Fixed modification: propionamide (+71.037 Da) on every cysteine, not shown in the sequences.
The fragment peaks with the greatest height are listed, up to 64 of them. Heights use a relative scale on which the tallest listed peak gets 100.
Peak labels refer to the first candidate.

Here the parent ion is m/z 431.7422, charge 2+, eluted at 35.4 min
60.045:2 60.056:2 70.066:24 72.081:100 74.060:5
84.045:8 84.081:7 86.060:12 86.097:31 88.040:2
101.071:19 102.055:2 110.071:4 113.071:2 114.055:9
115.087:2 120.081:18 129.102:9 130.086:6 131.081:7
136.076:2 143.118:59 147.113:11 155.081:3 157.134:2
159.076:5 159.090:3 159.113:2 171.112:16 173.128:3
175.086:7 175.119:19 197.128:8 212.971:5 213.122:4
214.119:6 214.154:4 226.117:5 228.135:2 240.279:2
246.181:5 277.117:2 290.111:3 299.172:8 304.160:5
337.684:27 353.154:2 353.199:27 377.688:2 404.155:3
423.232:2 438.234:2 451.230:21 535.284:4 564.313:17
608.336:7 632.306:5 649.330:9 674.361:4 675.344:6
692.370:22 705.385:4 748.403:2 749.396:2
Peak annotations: 175.119 y1 +R | 304.160 y2 +E | 451.230 y3 +F | 564.313 y4 +I | 692.370 y5 +Q | 171.112 b2 +AV | 299.172 b3 +Q | 674.361 y5-18 | 675.344 y5-17 | 337.684 y5-18(2+) | 143.118 a2 | 423.232 prec-17(2+) | 228.135 internal VQ | 277.117 internal FE | 72.081 immonium V | 84.045 immonium E-18 | 86.097 immonium L/I | 101.071 immonium Q | 102.055 immonium E | 120.081 immonium F
Putative peptide: AVQIFER
Confidence: 98%
Modified residues: none
Formula: C39H63N11O11
Calculated monoisotopic mass: 861.4709 Da
Precursor error: -1.2 ppm
Matched intensity: 61%
Bond coverage: 5 of 6
Protein: Deoxyguanosine kinase (DGUOK, A0AAA9SB42)
Residues: 167-173
Protein's organism: Bos taurus
Order not fixed by the main ion series: A1-V2

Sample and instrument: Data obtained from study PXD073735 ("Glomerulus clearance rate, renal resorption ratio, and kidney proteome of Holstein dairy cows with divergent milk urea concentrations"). The sample under study is from Bos taurus. Sample conditions: strain: German Holstein; material: kidney cortex and medulla; medium: total mixed ration, 15% crude protein. Digest: trypsin. Instrument | Q Exactive HF.